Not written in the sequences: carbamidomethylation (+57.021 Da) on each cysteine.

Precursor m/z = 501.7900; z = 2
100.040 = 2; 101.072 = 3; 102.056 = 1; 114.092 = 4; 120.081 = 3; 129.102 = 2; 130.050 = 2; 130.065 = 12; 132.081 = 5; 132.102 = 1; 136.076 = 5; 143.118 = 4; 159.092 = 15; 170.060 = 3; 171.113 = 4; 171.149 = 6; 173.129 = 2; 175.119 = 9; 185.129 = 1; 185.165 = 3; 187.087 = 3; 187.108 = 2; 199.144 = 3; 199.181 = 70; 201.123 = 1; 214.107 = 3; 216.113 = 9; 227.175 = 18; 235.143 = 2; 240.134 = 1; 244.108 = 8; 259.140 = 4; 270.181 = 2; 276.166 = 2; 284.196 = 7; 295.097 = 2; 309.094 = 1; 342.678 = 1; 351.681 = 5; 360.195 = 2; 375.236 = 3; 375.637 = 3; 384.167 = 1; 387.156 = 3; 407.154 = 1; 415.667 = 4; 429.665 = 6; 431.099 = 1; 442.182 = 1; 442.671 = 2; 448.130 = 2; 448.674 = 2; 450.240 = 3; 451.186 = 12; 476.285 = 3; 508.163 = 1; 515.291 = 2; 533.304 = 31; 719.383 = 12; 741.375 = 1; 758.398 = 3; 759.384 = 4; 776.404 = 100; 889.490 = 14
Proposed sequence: LLGWGTVTR [secure, 99%]
Chemical formula: C46H75N13O12
Calculated mass: 1001.5658 Da
Precursor error: -0.4 ppm
Measured neutral mass: 1001.565 Da
Specificity: one end was not made by the enzyme
Peak assignments:
  143.118 LG-28 internal
  159.092 imm. W
  171.113 LG internal
  173.129 TV-28 internal
  175.119 y1
  199.181 a2
  201.123 TV internal
  216.113 GW-28 internal
  227.175 b2
  244.108 GW internal
  259.140 y2-17
  276.166 y2
  284.196 b3
  351.681 y6-17^2
  360.195 y6^2
  375.236 y3
  476.285 y4
  515.291 y5-18
  533.304 y5
  719.383 y6
  758.398 y7-18
  759.384 y7-17
  776.404 y7
  889.490 y8

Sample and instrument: Protease for the digest: trypsin. The spectra come from Q Exactive HF, and fragmentation was by HCD.